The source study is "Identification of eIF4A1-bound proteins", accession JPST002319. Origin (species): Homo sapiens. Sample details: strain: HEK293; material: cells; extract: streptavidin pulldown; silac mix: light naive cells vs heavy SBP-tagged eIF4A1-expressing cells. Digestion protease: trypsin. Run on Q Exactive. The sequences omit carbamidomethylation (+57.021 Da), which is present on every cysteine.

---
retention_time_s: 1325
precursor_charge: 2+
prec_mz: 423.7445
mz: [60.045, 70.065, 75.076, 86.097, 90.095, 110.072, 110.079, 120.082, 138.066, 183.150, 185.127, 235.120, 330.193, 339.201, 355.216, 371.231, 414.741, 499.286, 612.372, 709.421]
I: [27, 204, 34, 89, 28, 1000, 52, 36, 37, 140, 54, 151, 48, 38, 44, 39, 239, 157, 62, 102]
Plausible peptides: {"HPIQVSR[Label:13C(6)15N(4)]": "99%"}
Modifications: a heavy SILAC label on R7
Precursor mass error: -0.3 ppm
Intensity explained: 87%
Bonds covered: 5 of 6
Assigned peaks:
m/z 60.05: Imm-S
m/z 70.07: Imm-P
m/z 86.10: Imm-L/I
m/z 110.07: Imm-H
m/z 185.13: y1
m/z 235.12: b2
m/z 330.19: b3-18
m/z 339.20: PIQ internal
m/z 355.22: y6^2+
m/z 371.23: y3
m/z 414.74: p-18^2+
m/z 499.29: y4
m/z 612.37: y5
m/z 709.42: y6